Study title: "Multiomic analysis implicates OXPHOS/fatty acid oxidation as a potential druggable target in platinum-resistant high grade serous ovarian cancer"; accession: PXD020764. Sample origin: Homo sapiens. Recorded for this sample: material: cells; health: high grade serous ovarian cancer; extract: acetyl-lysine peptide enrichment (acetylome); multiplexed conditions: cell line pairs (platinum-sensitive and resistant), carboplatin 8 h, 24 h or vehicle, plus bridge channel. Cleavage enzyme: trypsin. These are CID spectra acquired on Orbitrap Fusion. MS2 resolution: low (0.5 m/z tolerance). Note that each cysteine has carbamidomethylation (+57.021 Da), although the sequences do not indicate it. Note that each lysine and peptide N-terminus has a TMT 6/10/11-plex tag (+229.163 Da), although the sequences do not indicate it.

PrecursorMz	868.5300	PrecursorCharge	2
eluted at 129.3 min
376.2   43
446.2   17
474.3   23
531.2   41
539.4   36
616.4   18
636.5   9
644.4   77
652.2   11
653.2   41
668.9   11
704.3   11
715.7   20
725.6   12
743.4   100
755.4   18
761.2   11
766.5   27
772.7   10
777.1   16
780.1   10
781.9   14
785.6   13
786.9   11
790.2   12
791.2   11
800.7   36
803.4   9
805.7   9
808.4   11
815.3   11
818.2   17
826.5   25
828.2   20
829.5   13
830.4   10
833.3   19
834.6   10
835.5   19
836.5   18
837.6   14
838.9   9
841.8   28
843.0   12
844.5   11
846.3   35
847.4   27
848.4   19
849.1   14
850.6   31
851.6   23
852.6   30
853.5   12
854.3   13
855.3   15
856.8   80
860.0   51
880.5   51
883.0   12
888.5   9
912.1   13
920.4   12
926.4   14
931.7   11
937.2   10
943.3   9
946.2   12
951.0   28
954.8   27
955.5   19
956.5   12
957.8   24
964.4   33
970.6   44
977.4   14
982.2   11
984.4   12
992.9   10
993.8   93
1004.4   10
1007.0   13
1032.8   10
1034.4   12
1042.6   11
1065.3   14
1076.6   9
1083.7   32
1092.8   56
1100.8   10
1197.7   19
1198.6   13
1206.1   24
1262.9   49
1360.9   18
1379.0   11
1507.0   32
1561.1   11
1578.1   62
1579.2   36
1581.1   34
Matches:
  PFGLVINLNYK, 0.99
Modified residues: only the fixed ones
Formula: C78[13C]8H136N16[15N]2O19
Monoisotopic mass: 1735.0438 Da
Backbone bonds with an ion: 9 of 10
Protein's organism: Homo sapiens
Precursor neutral mass: 1735.045 Da
Annotation:
| m/z | ion |
|---|---|
| 376.2 | y1 |
| 446.2 | a2 |
| 474.3 | b2 |
| 531.2 | b3 |
| 539.4 | y2 |
| 616.4 | a4 |
| 644.4 | b4 |
| 653.2 | y3 |
| 743.4 | b5 |
| 766.5 | y4 |
| 856.8 | b6 |
| 880.5 | y5 |
| 970.6 | b7 |
| 993.8 | y6 |
| 1083.7 | b8 |
| 1092.8 | y7 |
| 1197.7 | b9 |
| 1198.6 | b9 isotope |
| 1262.9 | y9 |
| 1360.9 | b10 |